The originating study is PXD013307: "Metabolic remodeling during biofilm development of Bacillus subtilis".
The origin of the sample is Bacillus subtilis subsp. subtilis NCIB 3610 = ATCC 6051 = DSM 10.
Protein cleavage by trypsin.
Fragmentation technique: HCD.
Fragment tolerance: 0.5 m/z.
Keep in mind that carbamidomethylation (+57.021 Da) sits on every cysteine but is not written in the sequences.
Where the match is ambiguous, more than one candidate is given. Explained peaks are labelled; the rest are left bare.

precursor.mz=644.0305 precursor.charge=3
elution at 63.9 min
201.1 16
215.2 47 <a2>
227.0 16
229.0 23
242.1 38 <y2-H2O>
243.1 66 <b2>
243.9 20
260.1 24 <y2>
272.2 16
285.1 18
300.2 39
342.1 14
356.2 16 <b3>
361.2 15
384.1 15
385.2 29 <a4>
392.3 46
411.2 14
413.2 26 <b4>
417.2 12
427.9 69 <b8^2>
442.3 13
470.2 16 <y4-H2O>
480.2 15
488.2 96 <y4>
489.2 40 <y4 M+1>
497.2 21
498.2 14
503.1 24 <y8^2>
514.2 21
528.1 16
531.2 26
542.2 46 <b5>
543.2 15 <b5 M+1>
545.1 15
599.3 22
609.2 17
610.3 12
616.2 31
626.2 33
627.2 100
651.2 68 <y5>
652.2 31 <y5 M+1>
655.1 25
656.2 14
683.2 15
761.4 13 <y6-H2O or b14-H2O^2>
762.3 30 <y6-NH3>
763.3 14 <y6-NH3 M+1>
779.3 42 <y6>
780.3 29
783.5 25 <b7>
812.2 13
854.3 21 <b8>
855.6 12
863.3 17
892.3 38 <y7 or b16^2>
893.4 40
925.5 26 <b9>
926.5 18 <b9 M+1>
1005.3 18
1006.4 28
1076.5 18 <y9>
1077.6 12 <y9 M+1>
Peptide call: IELGEIQAALLQYPMIK
Posterior probability: 99%
Other candidates: -
Modified residues: none
Formula: C89H148N20O25S
Theoretical neutral mass: 1929.0645 Da
Precursor mass error: +2.7 ppm
Explained intensity: 52%
Protein match: Plipastatin synthase subunit B (ppsB, P39846)
Protein's organism: Bacillus subtilis
Neutral mass: 1929.070 Da